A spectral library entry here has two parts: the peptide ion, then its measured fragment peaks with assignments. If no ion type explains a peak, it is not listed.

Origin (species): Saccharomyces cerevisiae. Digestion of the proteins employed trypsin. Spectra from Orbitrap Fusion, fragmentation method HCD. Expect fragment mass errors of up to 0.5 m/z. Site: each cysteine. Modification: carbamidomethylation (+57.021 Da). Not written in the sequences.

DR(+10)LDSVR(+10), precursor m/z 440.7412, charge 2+
-----
	[167.1 26] [y1-H2O]
	[185.1 70] [y1]
	[264.1 14] [b2-H2O]
	[282.1 12] [b2]
	[284.0 11] [y2]
	[371.2 50] [y3]
	[372.1 12] [y3 isotope]
	[383.3 100] [y6++]
	[395.2 14] [b3]
	[486.2 26] [y4]
	[510.2 24] [b4]
	[597.3 15] [b5]
	[599.3 24] [y5]
-----
Certainty: very high

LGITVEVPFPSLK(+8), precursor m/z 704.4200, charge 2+
-----
	[120.1 16] [imm. F]
	[171.0 14] [b2]
	[284.1 14] [b3]
	[367.1 21] [b4-H2O]
	[385.2 18] [b4]
	[452.2 48] [y4]
	[484.3 12] [b5]
	[599.3 13] [y5]
	[696.4 100] [y6]
	[697.4 39] [y6 isotope]
	[795.4 30] [y7]
	[924.5 51] [y8]
	[925.5 29] [y8 isotope]
	[1023.6 30] [y9]
	[1024.6 19] [y9 isotope]
	[1124.6 32] [y10]
	[1125.6 20] [y10 isotope]
-----
Certainty: very high